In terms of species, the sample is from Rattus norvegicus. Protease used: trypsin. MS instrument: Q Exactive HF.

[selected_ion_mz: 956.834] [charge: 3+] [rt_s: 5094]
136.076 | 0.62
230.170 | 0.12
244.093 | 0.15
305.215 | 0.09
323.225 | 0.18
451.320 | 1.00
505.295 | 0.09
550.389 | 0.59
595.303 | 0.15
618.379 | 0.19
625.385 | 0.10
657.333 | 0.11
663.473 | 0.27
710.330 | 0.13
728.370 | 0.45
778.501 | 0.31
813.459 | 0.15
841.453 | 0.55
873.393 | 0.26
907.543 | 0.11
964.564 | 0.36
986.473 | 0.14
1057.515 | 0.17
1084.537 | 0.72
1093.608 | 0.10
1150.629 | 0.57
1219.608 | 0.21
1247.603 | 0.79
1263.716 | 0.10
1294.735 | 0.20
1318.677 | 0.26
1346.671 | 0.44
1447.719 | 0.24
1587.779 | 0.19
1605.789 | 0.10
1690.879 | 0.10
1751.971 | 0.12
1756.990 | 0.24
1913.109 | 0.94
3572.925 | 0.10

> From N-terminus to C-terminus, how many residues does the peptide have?
24 residues long.

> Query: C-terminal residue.
That is lysine (K).

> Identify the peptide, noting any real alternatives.
RAEVSNAIDQYVTGTIGEGEDLVK[TMTpro]
Est. probability: 99%
Other possibilities: none

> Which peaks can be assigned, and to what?
136.08 (Imm-Y) | 244.09 (int. DQ) | 305.22 (cleaved tag) | 451.32 (y1) | 550.39 (y2) | 657.33 (b6) | 663.47 (y3) | 728.37 (b7) | 778.50 (y4) | 813.46 (a8) | 841.45 (b8) | 907.54 (y5) | 964.56 (y6) | 1084.54 (b10) | 1093.61 (y7) | 1150.63 (y8) | 1219.61 (a11) | 1247.60 (b11) | 1263.72 (y9) | 1318.68 (a12) | 1346.67 (b12) | 1447.72 (b13) | 1587.78 (b15-H2O) | 1605.79 (b15)

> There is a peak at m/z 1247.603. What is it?
The ion b11 accounts for m/z 1247.603: the first 11 residues (RAEVSNAIDQY), charge 1+.

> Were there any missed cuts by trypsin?
Count: 1. Location: after R1.

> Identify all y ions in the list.
y1, y2, y3, y4, y5, y6, y7, y8 and y9.